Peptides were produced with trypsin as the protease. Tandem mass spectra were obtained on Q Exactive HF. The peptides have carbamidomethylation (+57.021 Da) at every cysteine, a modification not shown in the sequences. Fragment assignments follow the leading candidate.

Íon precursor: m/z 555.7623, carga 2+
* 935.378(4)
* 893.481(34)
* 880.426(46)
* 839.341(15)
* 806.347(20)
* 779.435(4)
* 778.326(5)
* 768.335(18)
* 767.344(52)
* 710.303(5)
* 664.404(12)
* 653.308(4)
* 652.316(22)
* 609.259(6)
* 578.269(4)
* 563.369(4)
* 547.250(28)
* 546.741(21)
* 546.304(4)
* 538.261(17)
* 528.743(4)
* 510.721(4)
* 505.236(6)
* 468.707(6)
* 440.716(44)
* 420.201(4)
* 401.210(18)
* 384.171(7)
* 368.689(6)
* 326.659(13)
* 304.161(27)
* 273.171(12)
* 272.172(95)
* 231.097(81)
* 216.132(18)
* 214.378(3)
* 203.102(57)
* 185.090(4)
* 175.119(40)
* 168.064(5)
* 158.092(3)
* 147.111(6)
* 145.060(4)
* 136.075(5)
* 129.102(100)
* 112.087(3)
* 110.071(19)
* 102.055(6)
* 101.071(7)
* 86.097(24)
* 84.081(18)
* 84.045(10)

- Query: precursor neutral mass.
  The neutral mass is 1109.510 Da, from (m/z − 1.00728) × 2.

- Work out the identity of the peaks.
  y1 +R at 175.119, y2 +P at 272.172, y3 +E at 401.210, y5 +NH at 652.316, y5²⁺ at 326.659, y6 +D at 767.344, y6²⁺ at 384.171, y7 +I at 880.426, y7²⁺ at 440.716, y8²⁺ +E at 505.236, b2 +TE at 231.097, b6 at 710.303, b7 +E at 839.341, b8²⁺ +P at 468.707, y1-NH3 at 158.092, a2 at 203.102, prec-NH3²⁺ at 547.250, immonium E-H2O at 84.045, immonium L/I at 86.097, immonium E at 102.055, immonium H at 110.071, immonium R-NH3 at 112.087

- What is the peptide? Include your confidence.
  #1 TEIDNHEPR: confident, 99%

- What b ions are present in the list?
  b2, b6, b7 and b8.

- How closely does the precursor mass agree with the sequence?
  Calc. m/z 555.7624, error -0.1 ppm.

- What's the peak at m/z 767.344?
  The identity of the m/z 767.344 peak is y6: the last 6 residues (DNHEPR), charge 1+.